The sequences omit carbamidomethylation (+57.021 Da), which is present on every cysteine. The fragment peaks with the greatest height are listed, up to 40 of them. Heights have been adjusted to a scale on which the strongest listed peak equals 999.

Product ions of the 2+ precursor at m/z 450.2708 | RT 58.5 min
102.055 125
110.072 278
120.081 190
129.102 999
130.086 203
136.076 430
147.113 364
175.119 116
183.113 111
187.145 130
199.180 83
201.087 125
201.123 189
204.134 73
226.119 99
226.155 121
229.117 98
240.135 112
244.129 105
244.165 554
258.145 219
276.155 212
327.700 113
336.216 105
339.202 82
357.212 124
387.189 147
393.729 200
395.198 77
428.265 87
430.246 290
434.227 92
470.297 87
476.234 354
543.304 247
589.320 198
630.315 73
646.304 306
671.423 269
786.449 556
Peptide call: IDKIWPK - 50% / LDKIWPK - 50%
Measured neutral mass: 898.527 Da
Peaks accounted for (best match): y1-H2O = 129.102, y1-NH3 = 130.086, y1 = 147.113, a2 = 201.123, y2-H2O = 226.155, b2 = 229.117, y2 = 244.165, y5-NH3^2+ = 327.700, y5^2+ = 336.216, b3-H2O = 339.202, b3 = 357.212, y6^2+ = 393.729, internal KIW = 428.265, y3 = 430.246, b4 = 470.297, y5 = 671.423, y6 = 786.449

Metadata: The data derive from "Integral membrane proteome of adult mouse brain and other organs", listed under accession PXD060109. Species sampled: Mus musculus. Enzyme used for proteolysis: trypsin.